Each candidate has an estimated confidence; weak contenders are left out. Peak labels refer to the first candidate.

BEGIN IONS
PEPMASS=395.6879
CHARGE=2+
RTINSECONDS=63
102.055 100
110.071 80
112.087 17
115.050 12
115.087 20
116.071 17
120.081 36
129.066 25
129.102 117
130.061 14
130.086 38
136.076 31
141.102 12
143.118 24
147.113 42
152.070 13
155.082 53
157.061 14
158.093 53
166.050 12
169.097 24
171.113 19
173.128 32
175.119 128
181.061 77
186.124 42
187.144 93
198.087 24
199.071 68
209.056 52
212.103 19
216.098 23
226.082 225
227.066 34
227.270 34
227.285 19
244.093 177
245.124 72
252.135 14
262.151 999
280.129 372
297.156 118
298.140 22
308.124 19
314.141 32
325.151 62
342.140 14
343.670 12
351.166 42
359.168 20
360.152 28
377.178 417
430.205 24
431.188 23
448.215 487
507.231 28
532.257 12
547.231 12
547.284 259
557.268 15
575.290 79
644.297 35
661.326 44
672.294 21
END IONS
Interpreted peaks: {"102.055": "a1", "112.087": "imm R-17", "143.118": "internal-VA-28", "158.093": "y1-17", "171.113": "internal-VA", "175.119": "y1", "216.098": "a2", "226.082": "b2-18", "227.066": "b2-17", "244.093": "b2", "245.124": "y2-17", "262.151": "y2", "325.151": "b3-18", "359.168": "y3-18", "360.152": "y3-17", "377.178": "y3", "430.205": "y4-18", "431.188": "y4-17", "448.215": "y4", "547.284": "y5", "644.297": "y6-17", "661.326": "y6"}
Assignment: ENVADSR (secure)
PTMs: none
Molecular formula: C30H51N11O14
Explained intensity: 64%
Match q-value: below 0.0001
Observed mass: 789.361 Da
Order not shown by the fragments: none

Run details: Digestion: trypsin. Frag. method: HCD.